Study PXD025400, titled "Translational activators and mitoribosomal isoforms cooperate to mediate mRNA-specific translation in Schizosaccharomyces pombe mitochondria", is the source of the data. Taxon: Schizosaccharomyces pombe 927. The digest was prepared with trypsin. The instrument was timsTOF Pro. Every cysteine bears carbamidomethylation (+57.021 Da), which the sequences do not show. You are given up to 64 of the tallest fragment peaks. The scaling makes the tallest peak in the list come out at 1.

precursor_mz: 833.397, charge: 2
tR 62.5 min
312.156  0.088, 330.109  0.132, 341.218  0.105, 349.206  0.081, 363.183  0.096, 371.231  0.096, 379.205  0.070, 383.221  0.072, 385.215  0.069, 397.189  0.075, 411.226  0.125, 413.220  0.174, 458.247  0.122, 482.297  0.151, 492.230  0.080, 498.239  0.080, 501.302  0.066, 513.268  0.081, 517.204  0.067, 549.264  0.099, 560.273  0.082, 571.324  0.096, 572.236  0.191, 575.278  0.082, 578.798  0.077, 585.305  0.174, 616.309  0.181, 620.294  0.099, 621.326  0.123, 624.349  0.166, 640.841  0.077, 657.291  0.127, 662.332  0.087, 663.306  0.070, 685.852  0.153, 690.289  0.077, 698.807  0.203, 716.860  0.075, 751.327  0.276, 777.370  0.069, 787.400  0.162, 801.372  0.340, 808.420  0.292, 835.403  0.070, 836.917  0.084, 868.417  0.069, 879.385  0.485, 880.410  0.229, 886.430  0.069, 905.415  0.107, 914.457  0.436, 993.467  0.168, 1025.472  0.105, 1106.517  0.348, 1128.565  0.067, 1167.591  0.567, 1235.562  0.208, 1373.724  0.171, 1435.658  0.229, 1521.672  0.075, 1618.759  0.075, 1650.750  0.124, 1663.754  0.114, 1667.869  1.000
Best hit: VMSIENIQMQESEK (0.99)
Modifications: none
Calculated monoisotopic mass: 1664.7750 Da
Matched intensity: 24%
Bond coverage: 8 of 13
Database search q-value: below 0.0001
Protein match: Uncharacterized protein C23H3.12c (SPAC23H3.12c, O13942)
Protein positions: 169-182
Organism: Schizosaccharomyces pombe
Order not shown by the fragments: V1-M2, S3-I4, N6-I7, S12-K14
Interpreted peaks: 363.183 -> y3; 492.230 -> y4; 620.294 -> y5; 751.327 -> y6; 879.385 -> y7; 1106.517 -> y9; 1235.562 -> y10; 1435.658 -> y12; 560.273 -> b5; 787.400 -> b7; 413.220 -> b4-18; 657.291 -> b6-17; 517.204 -> QMQE internal